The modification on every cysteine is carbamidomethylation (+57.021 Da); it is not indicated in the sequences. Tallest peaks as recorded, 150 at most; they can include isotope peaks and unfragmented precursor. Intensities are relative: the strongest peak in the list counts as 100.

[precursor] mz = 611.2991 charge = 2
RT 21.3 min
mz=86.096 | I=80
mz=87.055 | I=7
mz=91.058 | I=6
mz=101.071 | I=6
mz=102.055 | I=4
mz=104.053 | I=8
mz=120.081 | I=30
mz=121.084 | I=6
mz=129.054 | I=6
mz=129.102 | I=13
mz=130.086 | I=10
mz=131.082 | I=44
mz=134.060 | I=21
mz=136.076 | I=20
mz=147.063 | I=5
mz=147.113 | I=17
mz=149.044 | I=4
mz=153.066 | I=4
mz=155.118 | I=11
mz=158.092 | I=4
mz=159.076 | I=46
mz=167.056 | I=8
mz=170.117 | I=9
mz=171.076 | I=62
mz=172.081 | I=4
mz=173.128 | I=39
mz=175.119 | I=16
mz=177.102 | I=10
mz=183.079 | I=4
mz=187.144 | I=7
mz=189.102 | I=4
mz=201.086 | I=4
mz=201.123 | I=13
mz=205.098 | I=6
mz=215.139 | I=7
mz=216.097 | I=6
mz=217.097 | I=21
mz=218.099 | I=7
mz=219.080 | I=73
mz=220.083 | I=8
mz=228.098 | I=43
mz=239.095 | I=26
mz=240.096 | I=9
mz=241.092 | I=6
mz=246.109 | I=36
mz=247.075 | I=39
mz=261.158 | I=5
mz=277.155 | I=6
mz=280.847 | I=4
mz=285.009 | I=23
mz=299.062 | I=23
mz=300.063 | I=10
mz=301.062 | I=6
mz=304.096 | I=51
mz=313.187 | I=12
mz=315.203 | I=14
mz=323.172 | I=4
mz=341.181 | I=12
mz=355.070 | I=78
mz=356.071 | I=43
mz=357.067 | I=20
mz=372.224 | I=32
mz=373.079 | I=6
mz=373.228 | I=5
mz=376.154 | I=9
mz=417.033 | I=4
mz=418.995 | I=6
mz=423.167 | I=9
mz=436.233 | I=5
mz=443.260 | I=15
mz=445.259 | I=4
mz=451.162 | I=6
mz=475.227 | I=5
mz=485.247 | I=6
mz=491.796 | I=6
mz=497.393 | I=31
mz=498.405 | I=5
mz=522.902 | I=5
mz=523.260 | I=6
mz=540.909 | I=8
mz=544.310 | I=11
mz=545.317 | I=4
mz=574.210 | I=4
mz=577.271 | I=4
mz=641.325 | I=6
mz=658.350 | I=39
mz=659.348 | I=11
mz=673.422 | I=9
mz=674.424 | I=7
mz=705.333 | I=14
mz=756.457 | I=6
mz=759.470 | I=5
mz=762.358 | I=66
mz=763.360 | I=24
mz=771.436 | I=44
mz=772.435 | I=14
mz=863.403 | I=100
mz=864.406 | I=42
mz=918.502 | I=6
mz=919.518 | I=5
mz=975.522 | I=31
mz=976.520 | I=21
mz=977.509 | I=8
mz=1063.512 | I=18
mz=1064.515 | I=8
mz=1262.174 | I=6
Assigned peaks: 147.113 y1 +K | 315.203 y3 +PA | 372.224 y4 +G | 443.260 y5 +A | 544.310 y6 +T | 658.350 y7 +N | 771.436 y8 +I | 918.502 y9 +F | 975.522 y10 +G | 247.075 b2 +DM | 304.096 b3 +G | 451.162 b4 +F | 129.102 y1-H2O | 130.086 y1-NH3 | 201.123 y2-NH3 | 641.325 y7-NH3 | 219.080 a2 | 423.167 a4 | 86.096 imm L/I | 87.055 imm N | 104.053 imm M | 120.081 imm F | 121.084 imm F M+1 | 220.083 a2 M+1 | 373.228 y4 M+1 | 545.317 y6 M+1 | 659.348 y7 M+1 | 772.435 y8 M+1 | 976.520 y10 M+1
Rank 1: DMGFINTAGPAK
Confidence: very high, 99%
Not ruled out: none in contention
Modifications: none | Precursor mass error: -1.9 ppm | Matched intensity: 34%
Probably co-isolated: SASITGGYFYR [z=2] - 159.076 b2 | 175.119 y1 | 246.109 b3 | 485.247 y3 | 705.333 y5 | 762.358 y6 | 863.403 y7

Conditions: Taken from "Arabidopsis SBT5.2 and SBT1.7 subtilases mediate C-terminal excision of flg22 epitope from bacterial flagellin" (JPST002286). The study sought Arabidopsis apoplastic proteases that cleave bacterial flagellin at the C-terminus of the flg22 epitope. Proteins secreted into submerged culture medium were separated by native two-dimensional electrophoresis, active gel pieces were found with a fluorescence-quenching substrate and identified by in-gel digestion proteomics. Flagellin digests made with medium from wild-type and subtilase mutant plants were compared, and the leaf apoplast proteome was compared with the submerged culture medium proteome. Recorded for this sample: organism: Arabidopsis thaliana; strain: Columbia; material: native 2D gel piece of submerged culture medium; genotype: wild type; medium: B5 liquid medium with 1% sucrose; extract: in-gel Lys-C/trypsin digest. The protein sample was treated with trypsin for digestion. Instrument used: Q Exactive. Fragmentation used: HCD.